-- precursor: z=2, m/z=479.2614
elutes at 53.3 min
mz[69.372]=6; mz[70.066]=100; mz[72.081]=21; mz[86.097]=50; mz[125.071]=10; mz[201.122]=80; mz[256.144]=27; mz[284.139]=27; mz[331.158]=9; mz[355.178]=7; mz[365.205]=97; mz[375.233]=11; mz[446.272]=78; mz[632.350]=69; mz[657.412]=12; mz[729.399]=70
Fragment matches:
375.233	y3
446.272	y4
632.350	y5
729.399	y6
365.205	y6++
201.122	a2
256.144	internal PW-CO
284.139	internal PW
355.178	internal PWA
70.066	P immonium
86.097	L/I immonium
Putative peptide: DLPWALSR (confident, 99%)
PTMs: none
Theoretical neutral mass: 956.5080 Da
Error: +0.3 ppm
Explained intensity: 91%
From protein: Peptidase S10, serine carboxypeptidase (RAM_42055, A0A9R0P5T1)
Residues: 280-287
Taxon: Amycolatopsis mediterranei

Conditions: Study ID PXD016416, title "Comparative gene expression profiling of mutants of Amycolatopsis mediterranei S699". Sample: Amycolatopsis mediterranei S699. Proteome profiling compares wild type Amycolatopsis mediterranei S699 with the mutant DCO#34, which produces 24-desmethylrifamycin B, at 42 h and 96 h of growth to study how rifamycin and its analog are made. A strain that does not produce the analog serves as negative control. The sample was digested using trypsin. Analysis was carried out on Q Exactive.